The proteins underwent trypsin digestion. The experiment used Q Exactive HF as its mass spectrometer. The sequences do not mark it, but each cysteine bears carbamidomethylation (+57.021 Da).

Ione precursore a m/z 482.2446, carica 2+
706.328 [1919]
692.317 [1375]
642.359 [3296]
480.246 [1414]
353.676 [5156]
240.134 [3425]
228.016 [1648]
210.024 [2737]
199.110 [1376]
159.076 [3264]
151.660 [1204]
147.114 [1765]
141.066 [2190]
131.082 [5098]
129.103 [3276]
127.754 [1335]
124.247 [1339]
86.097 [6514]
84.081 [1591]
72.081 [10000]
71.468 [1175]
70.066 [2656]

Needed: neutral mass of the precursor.
962.475 Da, obtained as 2 × (m/z − 1.00728).

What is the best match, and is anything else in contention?
GTVPESM(+15.99)VK (near certain)

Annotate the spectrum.
immonium V = 72.081, y6++ = 353.676, a2 = 131.082, b3-H2O = 240.134, y1-H2O = 129.103, b2 = 159.076, immonium P = 70.066, b2-H2O = 141.066, y1 = 147.114, immonium K-NH3 = 84.081, y4 = 480.246

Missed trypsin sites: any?
None were missed.

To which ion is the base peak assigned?
m/z: 72.081 | Ion: immonium V | Description: the immonium ion of valine